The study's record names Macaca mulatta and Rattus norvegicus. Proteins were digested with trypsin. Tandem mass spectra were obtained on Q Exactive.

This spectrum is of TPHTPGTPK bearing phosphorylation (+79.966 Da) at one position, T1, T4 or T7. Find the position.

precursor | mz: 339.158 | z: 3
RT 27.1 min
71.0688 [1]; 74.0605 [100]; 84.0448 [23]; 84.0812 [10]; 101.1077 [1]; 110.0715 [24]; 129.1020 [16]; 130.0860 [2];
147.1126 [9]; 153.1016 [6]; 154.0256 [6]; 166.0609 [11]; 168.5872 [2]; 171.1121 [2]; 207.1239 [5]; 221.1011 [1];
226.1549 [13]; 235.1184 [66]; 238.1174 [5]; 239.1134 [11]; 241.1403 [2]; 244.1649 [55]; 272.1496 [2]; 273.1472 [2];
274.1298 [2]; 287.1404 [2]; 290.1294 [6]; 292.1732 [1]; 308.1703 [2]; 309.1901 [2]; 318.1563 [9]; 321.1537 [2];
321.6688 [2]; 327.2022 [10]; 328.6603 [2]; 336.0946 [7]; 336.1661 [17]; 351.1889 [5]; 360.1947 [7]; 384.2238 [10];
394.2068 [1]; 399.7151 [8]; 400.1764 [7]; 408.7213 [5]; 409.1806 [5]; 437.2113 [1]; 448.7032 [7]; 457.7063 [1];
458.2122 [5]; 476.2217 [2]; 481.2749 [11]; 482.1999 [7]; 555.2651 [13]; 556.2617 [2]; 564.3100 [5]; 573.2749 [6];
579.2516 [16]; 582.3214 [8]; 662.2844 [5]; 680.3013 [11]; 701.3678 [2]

Position of the modification: T7. Written out: TPHTPGT[Phospho]PK. ion(s): y5++ at 290.1294, y4 at 482.1999 and y5 at 579.2516 | fits: T7 | does not fit: T4. There is a fit between b3 at 336.1661, y5 at 579.2516 and y6 at 680.3013 and T7, and none between b3 at 336.1661, y5 at 579.2516 and y6 at 680.3013 and T1.

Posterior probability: 99%
Marked peaks: 74.0605 is y1++, 84.0812 is imm K-NH3, 101.1077 is imm K, 110.0715 is imm H, 129.1020 is y1-H2O, 130.0860 is y1-NH3, 147.1126 is y1, 168.5872 is b3++, 171.1121 is a2, 207.1239 is int. PH-CO, 221.1011 is int. HT-H2O, 226.1549 is y2-H2O, 235.1184 is int. PH, 239.1134 is int. HT, 241.1403 is y5-H3PO4++, 244.1649 is y2, 287.1404 is b6-H2O++, 290.1294 is y5++, 308.1703 is a3, 318.1563 is b3-H2O, 327.2022 is y3-H3PO4, 336.0946 is int. PGT[Phospho], 336.1661 is b3, 360.1947 is y7-H3PO4++, 384.2238 is y4-H3PO4, 400.1764 is y7-H2O++, 408.7213 is y8-H3PO4++, 409.1806 is y7++, 437.2113 is b4, 448.7032 is y8-H2O++, 457.7063 is y8++, 481.2749 is y5-H3PO4, 482.1999 is y4, 573.2749 is b6-H2O, 579.2516 is y5, 582.3214 is y6-H3PO4, 662.2844 is y6-H2O, 680.3013 is y6